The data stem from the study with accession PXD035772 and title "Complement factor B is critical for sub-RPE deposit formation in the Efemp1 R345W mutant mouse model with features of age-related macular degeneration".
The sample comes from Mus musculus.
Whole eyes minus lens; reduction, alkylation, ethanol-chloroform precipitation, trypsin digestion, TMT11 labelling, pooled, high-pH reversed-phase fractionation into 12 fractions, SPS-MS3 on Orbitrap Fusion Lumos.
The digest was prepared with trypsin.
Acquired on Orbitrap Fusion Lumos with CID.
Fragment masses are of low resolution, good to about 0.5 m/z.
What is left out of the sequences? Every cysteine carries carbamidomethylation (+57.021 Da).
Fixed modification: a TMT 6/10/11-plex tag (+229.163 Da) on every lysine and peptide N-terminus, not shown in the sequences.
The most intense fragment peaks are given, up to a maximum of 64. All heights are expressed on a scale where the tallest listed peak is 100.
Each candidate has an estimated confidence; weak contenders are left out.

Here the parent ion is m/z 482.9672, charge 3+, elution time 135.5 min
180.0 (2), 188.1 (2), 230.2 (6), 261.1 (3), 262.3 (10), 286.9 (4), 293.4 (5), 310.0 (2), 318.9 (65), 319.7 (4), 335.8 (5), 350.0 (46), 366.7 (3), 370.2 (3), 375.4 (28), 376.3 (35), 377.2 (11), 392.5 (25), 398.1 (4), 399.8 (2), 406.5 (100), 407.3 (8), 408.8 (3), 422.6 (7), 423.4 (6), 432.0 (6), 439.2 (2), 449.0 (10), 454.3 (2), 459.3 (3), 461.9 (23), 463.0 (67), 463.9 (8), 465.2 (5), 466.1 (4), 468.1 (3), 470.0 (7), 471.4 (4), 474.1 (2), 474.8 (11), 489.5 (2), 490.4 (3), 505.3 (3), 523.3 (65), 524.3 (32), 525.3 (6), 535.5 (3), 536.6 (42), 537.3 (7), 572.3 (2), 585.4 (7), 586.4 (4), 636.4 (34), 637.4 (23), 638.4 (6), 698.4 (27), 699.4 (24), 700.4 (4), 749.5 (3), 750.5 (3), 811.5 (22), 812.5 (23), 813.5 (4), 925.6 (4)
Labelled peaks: 406.5 b5 2+; 463.0 b6 2+; 318.9 y3 2+; 523.3 y2; 350.0 b4 2+; 536.6 b7 2+; 376.3 y1; 636.4 y3; 375.4 y4 2+; 698.4 b4; 811.5 b5; 377.2 y1 M+1; 262.3 y2 2+; 585.4 b3; 749.5 y4
Suggested sequence: HAFLILM(+15.99)K (99%)
Chemical formula: C63[13C]8H117N13[15N]2O14S; Intensity explained: 63%; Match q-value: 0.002; Species: Mus musculus